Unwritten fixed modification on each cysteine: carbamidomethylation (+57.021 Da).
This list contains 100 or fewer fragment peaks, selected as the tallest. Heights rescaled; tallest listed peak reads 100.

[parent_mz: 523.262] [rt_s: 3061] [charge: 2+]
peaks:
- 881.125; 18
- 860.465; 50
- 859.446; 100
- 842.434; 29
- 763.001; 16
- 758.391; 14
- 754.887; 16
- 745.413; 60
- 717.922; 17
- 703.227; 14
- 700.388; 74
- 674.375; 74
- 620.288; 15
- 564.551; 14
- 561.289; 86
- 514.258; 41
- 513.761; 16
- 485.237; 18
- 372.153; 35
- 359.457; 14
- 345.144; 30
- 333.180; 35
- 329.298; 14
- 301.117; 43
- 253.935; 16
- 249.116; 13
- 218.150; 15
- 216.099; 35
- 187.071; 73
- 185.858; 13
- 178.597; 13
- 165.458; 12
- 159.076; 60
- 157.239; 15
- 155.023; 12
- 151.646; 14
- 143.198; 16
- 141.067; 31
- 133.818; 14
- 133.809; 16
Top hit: GENALK[+100.0160]DAK, high, 98%
Mods: succinylation on K6; Elemental formula: C43H72N12O18; Monoisotopic mass: 1044.5088 Da; Backbone bonds with an ion: 6 of 8; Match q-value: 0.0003; From protein: Keratin, type II cytoskeletal 1 (KRT1, P04264); Organism: Homo sapiens; Observed mass: 1044.509 Da
What each peak is: [(218.150, "y2"), (333.180, "y3"), (561.289, "y4"), (674.375, "y5"), (745.413, "y6"), (859.446, "y7"), (187.071, "b2"), (301.117, "b3"), (372.153, "b4"), (485.237, "b5"), (842.434, "y7-NH3"), (159.076, "a2"), (514.258, "precursor-H2O 2+")]

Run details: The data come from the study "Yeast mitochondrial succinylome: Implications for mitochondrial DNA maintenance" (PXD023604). The sample originates from Saccharomyces cerevisiae. Sample conditions: material: mitochondria (mitoplasts); genotype: wild type; extract: anti-succinyllysine enrichment. Digestion was done with trypsin. Spectra from LTQ Orbitrap Elite, fragmentation method HCD.